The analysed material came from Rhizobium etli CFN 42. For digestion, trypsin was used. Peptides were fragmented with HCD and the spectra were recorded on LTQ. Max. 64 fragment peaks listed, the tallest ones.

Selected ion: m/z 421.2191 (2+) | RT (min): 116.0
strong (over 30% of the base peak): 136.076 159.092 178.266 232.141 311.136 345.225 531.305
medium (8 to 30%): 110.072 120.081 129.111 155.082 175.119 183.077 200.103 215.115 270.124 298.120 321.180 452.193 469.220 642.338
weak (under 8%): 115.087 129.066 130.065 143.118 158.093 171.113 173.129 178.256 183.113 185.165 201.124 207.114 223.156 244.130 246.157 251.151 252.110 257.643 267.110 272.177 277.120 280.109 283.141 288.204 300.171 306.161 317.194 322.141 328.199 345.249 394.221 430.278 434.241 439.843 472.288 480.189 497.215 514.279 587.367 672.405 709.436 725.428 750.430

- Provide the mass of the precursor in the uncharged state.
  Mass (neutral) 840.424 Da, computed as (m/z − 1.00728) × 2.

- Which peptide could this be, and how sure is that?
  [-17.0265]-QAQWLGR - 98%

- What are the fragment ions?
  y1 +R 175.119
y2 +G 232.141
y3 +L 345.225
y4 +W 531.305
b2 +[-17.0265]-QA 183.077
b3 +Q 311.136
b4 +W 497.215
y1-NH3 158.093
y2-NH3 215.115
y3-NH3 328.199
y4-NH3 514.279
y4-NH3++ 257.643
y5-NH3 642.338
b4-NH3 480.189
a2 155.082
a3 283.141
a4 469.220
int LG-CO 143.118
int LG 171.113
int AQ 200.103
int WL-CO 272.177
int WL 300.171
immonium W 159.092

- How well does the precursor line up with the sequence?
  Against the calculated m/z of 421.2194, the error is -0.7 ppm.

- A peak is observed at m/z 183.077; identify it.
  m/z 183.077: b2, the first 2 residues (QA), charge 1+.

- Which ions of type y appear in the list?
  y1, y2, y3 and y4.

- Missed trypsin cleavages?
  No missed sites.